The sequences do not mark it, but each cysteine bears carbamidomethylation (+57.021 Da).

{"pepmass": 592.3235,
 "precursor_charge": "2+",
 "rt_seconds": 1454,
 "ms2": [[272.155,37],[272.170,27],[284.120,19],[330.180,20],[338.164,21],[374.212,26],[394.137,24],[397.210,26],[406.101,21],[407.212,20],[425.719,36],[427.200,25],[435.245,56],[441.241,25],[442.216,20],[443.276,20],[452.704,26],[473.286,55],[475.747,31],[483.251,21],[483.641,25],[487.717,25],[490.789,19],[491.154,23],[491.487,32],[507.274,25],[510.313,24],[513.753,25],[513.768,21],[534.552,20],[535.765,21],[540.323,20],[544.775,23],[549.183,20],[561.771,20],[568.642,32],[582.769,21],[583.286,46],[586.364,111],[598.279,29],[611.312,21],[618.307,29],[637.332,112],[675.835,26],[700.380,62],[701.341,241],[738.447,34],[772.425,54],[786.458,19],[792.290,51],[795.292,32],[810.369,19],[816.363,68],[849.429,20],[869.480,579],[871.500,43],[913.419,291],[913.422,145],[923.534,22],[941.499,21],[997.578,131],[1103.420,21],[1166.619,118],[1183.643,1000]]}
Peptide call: N(+0.98)AKPADLVAAGR
Est. probability: 0.95
Mods: deamidation on N1
Formula: C50H86N16O17
Error: -2.7 ppm
Intensity explained: 50%
Backbone bonds with an ion: 8 of 11
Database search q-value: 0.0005
Source protein: M16 family peptidase (CCNA_02661, A0A0H3CB39)
Location: 448-459
Species: Caulobacter vibrioides
Order taken from the database: N1-A2, A10-R12
What each peak is: 374.212: y4; 397.210: b8-NH3 2+; 435.245: y9 2+; 441.241: b9 2+; 473.286: y5; 483.251: b5; 490.789: y10-NH3 2+; 586.364: y6; 598.279: b6; 772.425: y8; 869.480: y9; 997.578: y10; 1183.643: precursor

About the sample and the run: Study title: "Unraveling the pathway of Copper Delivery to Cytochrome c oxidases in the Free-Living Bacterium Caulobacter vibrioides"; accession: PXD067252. Taxon: Caulobacter vibrioides NA1000. Recorded for this sample: strain: NA1000; material: whole cells. Proteolytic enzyme: trypsin. The peptides were measured on timsTOF Pro.